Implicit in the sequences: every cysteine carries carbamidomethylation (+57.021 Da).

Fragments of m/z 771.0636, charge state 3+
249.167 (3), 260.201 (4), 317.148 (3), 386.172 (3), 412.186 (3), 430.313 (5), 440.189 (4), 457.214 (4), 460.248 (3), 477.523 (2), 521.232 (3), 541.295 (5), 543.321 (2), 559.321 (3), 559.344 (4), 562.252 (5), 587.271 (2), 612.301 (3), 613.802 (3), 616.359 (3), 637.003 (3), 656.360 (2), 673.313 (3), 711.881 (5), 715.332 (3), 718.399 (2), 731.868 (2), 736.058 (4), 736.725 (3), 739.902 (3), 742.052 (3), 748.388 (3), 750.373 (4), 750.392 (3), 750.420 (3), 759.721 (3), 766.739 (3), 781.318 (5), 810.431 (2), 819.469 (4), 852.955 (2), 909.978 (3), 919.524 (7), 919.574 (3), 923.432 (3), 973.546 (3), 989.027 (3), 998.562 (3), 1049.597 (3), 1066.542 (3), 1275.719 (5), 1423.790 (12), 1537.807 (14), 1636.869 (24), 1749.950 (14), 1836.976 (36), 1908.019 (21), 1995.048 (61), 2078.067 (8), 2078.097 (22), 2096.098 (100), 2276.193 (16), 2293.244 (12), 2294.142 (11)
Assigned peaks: 260.20 (y2), 430.31 (y4), 559.34 (y5), 711.88 (y13^2+), 1537.81 (y14), 1636.87 (y15), 1749.95 (y16), 1836.98 (y17), 1908.02 (y18), 1995.05 (y19), 2096.10 (y20), 742.05 (y21^3+), 317.15 (b3), 562.25 (b6), 810.43 (y15-17^2+), 909.98 (y17-18^2+), 989.03 (y19-18^2+), 2078.07 (y20-18), 386.17 (b4-18), 457.21 (b5-18)
Ranking:
1. SQTSASLVDFSSKEGDIEAVLK (90%)
PTMs: none | Formula: C99H163N25O38 | Explained intensity: 62% | Cleavages seen: 12 of 21 | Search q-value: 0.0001 | Source protein: Protein THYLAKOID FORMATION 1, chloroplastic (THF1, Q9SKT0) | Position in protein: 164-185 | Order not shown by the fragments: F10-I17, A19-V20, L21-K22

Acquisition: The sample is from Arabidopsis thaliana. Sample details: material: seedlings; time: 10 days; extract: anti-GFP immunoprecipitation. Enzyme: trypsin. Note that the data were acquired on timsTOF Pro with CID fragmentation.